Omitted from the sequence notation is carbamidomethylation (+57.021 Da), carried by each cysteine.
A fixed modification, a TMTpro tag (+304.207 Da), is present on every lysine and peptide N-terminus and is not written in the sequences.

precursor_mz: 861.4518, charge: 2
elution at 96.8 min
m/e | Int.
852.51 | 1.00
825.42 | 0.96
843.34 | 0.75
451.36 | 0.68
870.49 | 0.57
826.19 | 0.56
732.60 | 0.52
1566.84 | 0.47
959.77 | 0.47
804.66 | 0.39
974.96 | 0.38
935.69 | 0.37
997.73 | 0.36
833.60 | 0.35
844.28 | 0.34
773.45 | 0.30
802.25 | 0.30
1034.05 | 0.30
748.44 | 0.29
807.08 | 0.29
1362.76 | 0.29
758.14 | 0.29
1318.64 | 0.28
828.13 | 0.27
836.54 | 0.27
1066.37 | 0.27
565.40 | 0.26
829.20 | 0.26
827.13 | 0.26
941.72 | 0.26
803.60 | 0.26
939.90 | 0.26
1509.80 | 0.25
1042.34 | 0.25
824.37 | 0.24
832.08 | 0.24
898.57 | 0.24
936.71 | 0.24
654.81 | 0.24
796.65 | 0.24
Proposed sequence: VFWDPSVNLFGH
Conf.: 99%
Modified residues: only the fixed ones
Elemental formula: C77[13C]7H117N17[15N]2O20
Mass error: -0.4 ppm
Intensity explained: 15%
Backbone bonds with an ion: 6 of 11
Order taken from the database: F2-D4, S6-L9
Assigned peaks: 773.45 -> y7, 870.49 -> y8, 1318.64 -> y11, 1362.76 -> b9, 1509.80 -> b10, 1566.84 -> b11

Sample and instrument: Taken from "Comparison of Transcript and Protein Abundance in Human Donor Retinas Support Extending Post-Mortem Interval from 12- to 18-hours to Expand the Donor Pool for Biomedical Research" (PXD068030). The origin of the sample is Homo sapiens. Experimental condition: material: retina (macular punch inferior to fovea); mixed in multiplex: post-mortem interval 12 h and 18 h, 7 donors; fraction: high pH fraction 33% acetonitrile. The enzyme used for digestion was trypsin. Spectra from Orbitrap Eclipse, fragmentation method CID. The fragment scans are low resolution (about ±0.5 m/z).